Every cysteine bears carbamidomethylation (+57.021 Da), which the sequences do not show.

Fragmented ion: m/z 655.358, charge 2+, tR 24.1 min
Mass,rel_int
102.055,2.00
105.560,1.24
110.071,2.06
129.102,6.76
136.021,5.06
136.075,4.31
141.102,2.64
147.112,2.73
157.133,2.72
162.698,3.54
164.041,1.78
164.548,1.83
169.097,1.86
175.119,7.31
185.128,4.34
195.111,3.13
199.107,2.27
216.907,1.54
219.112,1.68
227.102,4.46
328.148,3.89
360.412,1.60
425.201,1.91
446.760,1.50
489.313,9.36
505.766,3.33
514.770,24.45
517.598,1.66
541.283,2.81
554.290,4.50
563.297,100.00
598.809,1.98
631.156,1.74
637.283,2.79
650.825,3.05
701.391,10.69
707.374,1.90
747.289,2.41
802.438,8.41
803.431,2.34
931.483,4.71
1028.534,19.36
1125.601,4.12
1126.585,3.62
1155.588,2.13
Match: IAPPETPDSKVR
Assignment confidence: 99%
Close rivals: none in contention
Mods: none
Elemental formula: C57H96N16O19
Calculated mass: 1308.7038 Da
Bonds covered: 8 of 11
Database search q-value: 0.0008
Protein's organism: Homo sapiens
Measured neutral mass: 1308.701 Da
Order not shown by the fragments: P7-D8, S9-V11
Fragment matches:
| m/z | ion |
|---|---|
| 175.119 | y1 |
| 489.313 | y4 |
| 701.391 | y6 |
| 802.438 | y7 |
| 931.483 | y8 |
| 1028.534 | y9 |
| 514.770 | y9 2+ |
| 563.297 | y10 2+ |
| 598.809 | y11 2+ |
| 185.128 | b2 |
| 505.766 | y9-H2O 2+ |
| 554.290 | y10-H2O 2+ |
| 157.133 | a2 |
| 141.102 | int. AP-CO |
| 169.097 | int. AP |
| 195.111 | int. PP |
| 199.107 | int. TP |
| 227.102 | int. PE |
| 328.148 | int. PET |
| 425.201 | int. PPET |
| 637.283 | int. PPETPD |
| 102.055 | Imm-E |

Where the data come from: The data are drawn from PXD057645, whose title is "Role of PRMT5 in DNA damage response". The biological source of the sample is Homo sapiens. The study examines PRMT5, a symmetric arginine dimethyltransferase, and its interacting nuclear and mitochondrial proteins in human cells, and evaluates arginine methylation of these partners. Recorded for this sample: treatment: untreated. For digestion, trypsin was used. How were the spectra acquired? On Orbitrap Exploris 240, using HCD.